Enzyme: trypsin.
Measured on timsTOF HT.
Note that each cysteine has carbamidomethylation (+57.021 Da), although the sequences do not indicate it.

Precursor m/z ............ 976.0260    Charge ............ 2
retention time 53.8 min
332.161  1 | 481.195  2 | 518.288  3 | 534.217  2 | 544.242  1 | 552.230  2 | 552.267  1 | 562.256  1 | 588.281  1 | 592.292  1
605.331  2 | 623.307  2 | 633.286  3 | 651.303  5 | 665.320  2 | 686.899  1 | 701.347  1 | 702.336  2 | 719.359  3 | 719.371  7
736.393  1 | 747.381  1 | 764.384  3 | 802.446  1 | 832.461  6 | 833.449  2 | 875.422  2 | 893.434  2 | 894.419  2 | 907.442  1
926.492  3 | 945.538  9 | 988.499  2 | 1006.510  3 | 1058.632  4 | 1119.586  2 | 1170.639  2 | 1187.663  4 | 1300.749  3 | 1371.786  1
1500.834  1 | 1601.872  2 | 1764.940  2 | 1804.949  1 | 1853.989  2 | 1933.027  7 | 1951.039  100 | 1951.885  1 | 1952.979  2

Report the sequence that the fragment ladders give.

The precursor is at m/z 976.0260, its charge is 2+, and its neutral mass is 1950.037 Da.

For the y series, read from the C-terminus and start from water plus a proton (19.018):
y 518.288: +499.270 = a stretch that the mass alone does not identify
y 605.331: +87.043 = S
y 719.371: +114.040 = N
y 832.461: +113.090 = L/I
y 945.538: +113.077 = L/I
y 1058.632: +113.094 = L/I
y 1187.663: +129.031 = E
y 1300.749: +113.086 = L/I
y 1371.786: +71.037 = A
y 1500.834: +129.048 = E
y 1601.872: +101.038 = T
y 1764.940: +163.068 = Y
MH+ minus the last y ion: 186.10 = a gap, perhaps S + V

From a start of one proton (1.007), the b ions read from the N-terminal end:
b 651.303: +650.296 = a stretch that the mass alone does not identify
b 764.384: +113.081 = L/I
b 893.434: +129.050 = E
b 1006.510: +113.076 = L/I
b 1119.586: +113.076 = L/I

Putting the steps together: [186.10 Da]YTEALELLLNS[499.270 Da]. This is not a full sequence. Leu and Ile weigh the same, so both are written L.

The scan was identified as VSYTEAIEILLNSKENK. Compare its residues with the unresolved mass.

186.10 Da is VS, whose residues add up to 186.100.
499.270 Da is KENK, whose residues add up to 499.275.
The whole peptide comes to 1950.031 Da, against 1950.037 measured.

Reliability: very high, 99%
Explained peaks: 518.288 is y4, 605.331 is y5 +S, 719.371 is y6 +N, 832.461 is y7 +L, 945.538 is y8 +L, 1058.632 is y9 +I, 1187.663 is y10 +E, 1300.749 is y11 +I, 1371.786 is y12 +A, 1500.834 is y13 +E, 1601.872 is y14 +T, 1764.940 is y15 +Y, 926.492 is y16++ +S, 651.303 is b6, 764.384 is b7 +I, 893.434 is b8 +E, 1006.510 is b9 +I, 1119.586 is b10 +L, 1804.949 is b16, 701.347 is y6-H2O, 702.336 is y6-NH3, 1170.639 is y10-NH3, 332.161 is b3-H2O, 562.256 is b5-H2O, 633.286 is b6-H2O, 875.422 is b8-H2O, 988.499 is b9-H2O, 623.307 is a6, 736.393 is a7, 1951.039 is precursor, 481.195 is internal SYTE